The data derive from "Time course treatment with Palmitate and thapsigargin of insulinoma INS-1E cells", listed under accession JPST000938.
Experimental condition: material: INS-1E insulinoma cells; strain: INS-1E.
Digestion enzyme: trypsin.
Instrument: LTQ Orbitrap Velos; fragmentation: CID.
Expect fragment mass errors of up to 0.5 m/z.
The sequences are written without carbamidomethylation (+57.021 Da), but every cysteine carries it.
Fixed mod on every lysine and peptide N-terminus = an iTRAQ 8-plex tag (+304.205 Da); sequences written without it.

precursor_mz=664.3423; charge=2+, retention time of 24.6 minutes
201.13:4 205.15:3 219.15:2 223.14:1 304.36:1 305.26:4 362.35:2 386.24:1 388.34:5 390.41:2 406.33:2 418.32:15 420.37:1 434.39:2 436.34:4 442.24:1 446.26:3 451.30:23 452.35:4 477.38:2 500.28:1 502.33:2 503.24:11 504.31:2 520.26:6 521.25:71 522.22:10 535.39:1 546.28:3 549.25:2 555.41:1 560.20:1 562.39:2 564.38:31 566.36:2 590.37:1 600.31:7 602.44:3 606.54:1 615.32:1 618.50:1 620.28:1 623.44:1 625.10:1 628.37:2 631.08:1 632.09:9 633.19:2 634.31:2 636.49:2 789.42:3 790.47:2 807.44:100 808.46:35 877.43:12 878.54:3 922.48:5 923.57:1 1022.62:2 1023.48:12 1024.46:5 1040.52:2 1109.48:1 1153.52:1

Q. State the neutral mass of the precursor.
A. Subtract 1.00728 from the m/z and multiply the result by 2: 1326.670 Da.

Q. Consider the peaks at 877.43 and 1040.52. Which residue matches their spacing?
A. That is a gap of 163.09, so it matches tyrosine (Y) (residue mass 163.06).

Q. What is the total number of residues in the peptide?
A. 9 residues long.

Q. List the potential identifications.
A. TDPSGDYIR (0.99)

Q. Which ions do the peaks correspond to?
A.
mz,ion
451.30,y3
452.35,y3 M+1
503.24,b2-H2O
504.31,b2-H2O M+1
521.25,b2
522.22,b2 M+1
600.31,b3-H2O
789.42,y7-H2O
807.44,y7
808.46,y7 M+1
877.43,b6
878.54,b6 M+1
922.48,y8
923.57,y8 M+1
1023.48,b7-NH3
1024.46,b7-NH3 M+1
1040.52,b7

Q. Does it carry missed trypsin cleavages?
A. Missed cleavages: none.